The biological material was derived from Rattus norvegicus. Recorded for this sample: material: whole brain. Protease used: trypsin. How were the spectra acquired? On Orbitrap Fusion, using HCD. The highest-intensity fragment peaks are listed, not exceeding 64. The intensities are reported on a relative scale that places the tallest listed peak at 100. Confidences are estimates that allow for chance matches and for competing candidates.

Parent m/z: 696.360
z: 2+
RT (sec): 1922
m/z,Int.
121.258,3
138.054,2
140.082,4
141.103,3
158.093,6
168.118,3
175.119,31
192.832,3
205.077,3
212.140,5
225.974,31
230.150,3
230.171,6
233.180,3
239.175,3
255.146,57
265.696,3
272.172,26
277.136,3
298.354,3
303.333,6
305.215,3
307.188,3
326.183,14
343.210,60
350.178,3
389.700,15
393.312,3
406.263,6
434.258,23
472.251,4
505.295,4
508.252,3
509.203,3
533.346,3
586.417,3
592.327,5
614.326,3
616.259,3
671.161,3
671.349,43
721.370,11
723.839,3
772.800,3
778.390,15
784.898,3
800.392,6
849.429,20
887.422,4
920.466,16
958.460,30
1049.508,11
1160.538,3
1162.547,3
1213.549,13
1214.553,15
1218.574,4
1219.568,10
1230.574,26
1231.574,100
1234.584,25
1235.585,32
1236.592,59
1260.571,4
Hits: {"(tmtpro)-EASEGAAEAPR": "99%"}
PTMs: a TMTpro tag on the N-terminus
Chemical formula: C51[13C]7H95N15[15N]2O22
Theoretical neutral mass: 1390.7013 Da
Matched intensity: 48%
Source protein: Chloride intracellular channel protein 6 (Clic6, Q811Q2)
Location: 38-48
Observed mass: 1390.705 Da
Stretches of unproven order: none
Identified fragments: y3 at 343.210; y2-17 at 255.146; y7 at 671.349; y1 at 175.119; y10 at 958.460; y2 at 272.172; b1 at 434.258; b6 at 849.429; b7 at 920.466; b5 at 778.390; y3-17 at 326.183; b4 at 721.370; b8 at 1049.508; a1 at 406.263; y8 at 800.392; y1-17 at 158.093; b3 at 592.327; y4 at 472.251; y9 at 887.422; b2 at 505.295; y6 at 614.326; cleaved tag at 305.215